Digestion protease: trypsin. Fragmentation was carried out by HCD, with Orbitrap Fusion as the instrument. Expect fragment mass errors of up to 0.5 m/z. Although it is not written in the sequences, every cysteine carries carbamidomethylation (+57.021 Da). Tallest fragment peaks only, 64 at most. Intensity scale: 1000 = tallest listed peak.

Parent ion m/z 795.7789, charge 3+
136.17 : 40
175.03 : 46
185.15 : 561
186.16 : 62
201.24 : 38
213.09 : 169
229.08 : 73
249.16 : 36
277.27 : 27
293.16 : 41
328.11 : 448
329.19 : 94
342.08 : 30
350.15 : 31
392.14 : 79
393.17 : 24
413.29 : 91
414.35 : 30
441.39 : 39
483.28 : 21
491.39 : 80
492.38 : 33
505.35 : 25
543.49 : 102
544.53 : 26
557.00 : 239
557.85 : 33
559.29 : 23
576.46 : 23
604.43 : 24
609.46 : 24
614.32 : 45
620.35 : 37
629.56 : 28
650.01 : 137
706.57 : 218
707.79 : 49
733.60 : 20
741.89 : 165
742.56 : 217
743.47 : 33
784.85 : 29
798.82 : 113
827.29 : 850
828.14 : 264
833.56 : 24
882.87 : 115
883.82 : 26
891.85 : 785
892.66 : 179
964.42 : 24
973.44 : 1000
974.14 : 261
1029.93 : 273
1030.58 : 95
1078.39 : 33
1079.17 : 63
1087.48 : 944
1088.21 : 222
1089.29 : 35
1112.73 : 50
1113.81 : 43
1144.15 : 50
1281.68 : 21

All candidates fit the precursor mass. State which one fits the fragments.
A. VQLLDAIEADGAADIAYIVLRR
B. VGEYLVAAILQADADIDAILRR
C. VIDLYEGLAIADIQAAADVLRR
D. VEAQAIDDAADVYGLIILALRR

C

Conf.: 99%
Fragment annotation: 973.44 y18^2; 1087.48 b10 or y20^2; 827.29 y16^2; 891.85 y17^2; 185.15 a2; 328.11 b3; 1029.93 y19^2; 557.00 y10^2; 706.57 y13^2; 213.09 b2; 741.89 y14^2; 650.01 y12^2; 882.87 y17-NH3^2 or y17-H2O^2; 798.82 y15^2; 543.49 y4; 413.29 a4; 1112.73 y10; 175.03 y1; 614.32 y11^2; 1113.81 y10+i; 136.17 immonium Y; 441.39 b4; 544.53 y4+i; 604.43 b5